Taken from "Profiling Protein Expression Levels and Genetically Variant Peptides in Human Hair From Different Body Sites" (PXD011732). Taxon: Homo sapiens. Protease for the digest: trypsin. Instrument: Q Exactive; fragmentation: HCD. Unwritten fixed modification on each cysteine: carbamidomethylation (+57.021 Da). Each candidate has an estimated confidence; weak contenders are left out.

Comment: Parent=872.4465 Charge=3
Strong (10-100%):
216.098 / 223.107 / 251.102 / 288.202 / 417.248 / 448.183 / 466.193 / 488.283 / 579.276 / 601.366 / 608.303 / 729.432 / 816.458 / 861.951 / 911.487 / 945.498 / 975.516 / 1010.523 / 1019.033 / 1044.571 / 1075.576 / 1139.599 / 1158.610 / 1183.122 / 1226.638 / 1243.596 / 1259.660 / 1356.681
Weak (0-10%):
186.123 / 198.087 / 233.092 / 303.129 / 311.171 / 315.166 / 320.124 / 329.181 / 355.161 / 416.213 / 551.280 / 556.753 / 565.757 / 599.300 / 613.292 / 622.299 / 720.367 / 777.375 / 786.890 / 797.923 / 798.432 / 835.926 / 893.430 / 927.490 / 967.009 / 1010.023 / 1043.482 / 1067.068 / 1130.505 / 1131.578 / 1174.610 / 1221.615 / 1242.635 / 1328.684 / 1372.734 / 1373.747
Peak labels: nothing assigned
Best candidate: no confident match
Observed mass: 2614.318 Da